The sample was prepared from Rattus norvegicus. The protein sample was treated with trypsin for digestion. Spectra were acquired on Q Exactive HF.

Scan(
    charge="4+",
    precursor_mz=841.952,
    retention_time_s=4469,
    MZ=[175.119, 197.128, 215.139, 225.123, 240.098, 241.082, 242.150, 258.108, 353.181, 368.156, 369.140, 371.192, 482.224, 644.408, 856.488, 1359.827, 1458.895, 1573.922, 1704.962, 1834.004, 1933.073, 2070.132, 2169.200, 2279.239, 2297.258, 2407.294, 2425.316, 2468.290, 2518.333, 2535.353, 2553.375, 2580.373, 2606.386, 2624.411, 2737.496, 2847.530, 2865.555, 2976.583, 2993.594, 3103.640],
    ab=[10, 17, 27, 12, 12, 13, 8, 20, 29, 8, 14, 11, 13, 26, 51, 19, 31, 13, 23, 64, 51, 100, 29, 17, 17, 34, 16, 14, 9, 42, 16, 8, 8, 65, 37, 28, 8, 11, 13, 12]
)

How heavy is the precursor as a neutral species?
3363.779 Da, calculated as (m/z − 1.00728) × 4.

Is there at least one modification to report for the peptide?
Yes. Mods: a TMTpro tag on K19.

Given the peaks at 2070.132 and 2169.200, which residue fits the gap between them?
Gap 99.068: valine (V), residue mass 99.068.

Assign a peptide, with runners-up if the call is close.
ELQEQLAQQQVHVEMDVAK(tmtpro)PDLTAALR
Assignment confidence: strong, 90%
Other contenders: EQLEQLAQQQVHVEMDVAK(tmtpro)PDLTAALR (very weak, 5%)
The peaks leave doubt about the order of one residue pair.

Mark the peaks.
175.119 (y1 +R), 644.408 (y6), 856.488 (y8 +PD), 1359.827 (y10 +AK(tmtpro)), 1458.895 (y11 +V), 1573.922 (y12 +D), 1704.962 (y13 +M), 1834.004 (y14 +E), 1933.073 (y15 +V), 2070.132 (y16 +H), 2169.200 (y17 +V), 2297.258 (y18 +Q), 2425.316 (y19 +Q), 2553.375 (y20 +Q), 2624.411 (y21 +A), 2737.496 (y22 +L), 2865.555 (y23 +Q), 371.192 (b3 +ELQ), 2279.239 (y18-H2O), 2407.294 (y19-H2O), 2535.353 (y20-H2O), 2847.530 (y23-H2O), 2976.583 (y24-H2O), 225.123 (b2-H2O), 353.181 (b3-H2O), 482.224 (b4-H2O), 215.139 (a2), 240.098 (int(QE-H2O)), 242.150 (int(LQ)), 258.108 (int(QE))

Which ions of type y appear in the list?
y1, y6, y8, y10, y11, y12, y13, y14, y15, y16, y17, y18, y19, y20, y21, y22 and y23.